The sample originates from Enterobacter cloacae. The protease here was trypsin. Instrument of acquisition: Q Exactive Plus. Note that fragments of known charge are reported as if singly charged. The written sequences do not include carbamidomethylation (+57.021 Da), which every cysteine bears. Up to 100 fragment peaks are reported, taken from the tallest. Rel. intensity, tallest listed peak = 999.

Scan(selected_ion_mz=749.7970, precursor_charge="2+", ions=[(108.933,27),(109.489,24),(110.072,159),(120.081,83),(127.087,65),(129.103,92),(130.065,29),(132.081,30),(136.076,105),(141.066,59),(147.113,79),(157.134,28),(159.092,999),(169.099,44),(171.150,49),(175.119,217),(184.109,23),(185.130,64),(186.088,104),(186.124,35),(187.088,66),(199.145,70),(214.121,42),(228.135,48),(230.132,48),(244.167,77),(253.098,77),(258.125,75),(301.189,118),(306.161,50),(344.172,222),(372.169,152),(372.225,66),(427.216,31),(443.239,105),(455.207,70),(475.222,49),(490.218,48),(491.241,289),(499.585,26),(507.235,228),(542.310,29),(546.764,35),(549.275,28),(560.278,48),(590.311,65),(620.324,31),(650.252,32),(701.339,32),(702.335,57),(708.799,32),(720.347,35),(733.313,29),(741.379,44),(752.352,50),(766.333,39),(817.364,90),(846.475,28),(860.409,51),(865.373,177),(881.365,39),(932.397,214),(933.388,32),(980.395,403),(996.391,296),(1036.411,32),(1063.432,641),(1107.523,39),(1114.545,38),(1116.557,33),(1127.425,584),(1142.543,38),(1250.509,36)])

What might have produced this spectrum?
- GGAWM[+15.9949]DDCVGQMR 0.99

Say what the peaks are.
159.09 immonium W, 175.12 y1, 186.09 b3, 230.13 internal AW-CO, 258.13 internal AW, 306.16 y2, 344.17 a4, 372.17 b4, 455.21 b5-CH4SO, 491.24 y4, 590.31 y5, 733.31 y6-NH3, 865.37 y7, 980.40 y8, 1063.43 y9-CH4SO, 1127.43 y9

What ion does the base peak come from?
The peak at m/z 159.092 belongs to immonium W, i.e. the immonium ion of tryptophan.

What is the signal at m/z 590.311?
The peak at m/z 590.311 is the ion y5, which here means the last 5 residues (VGQMR), charge 1+.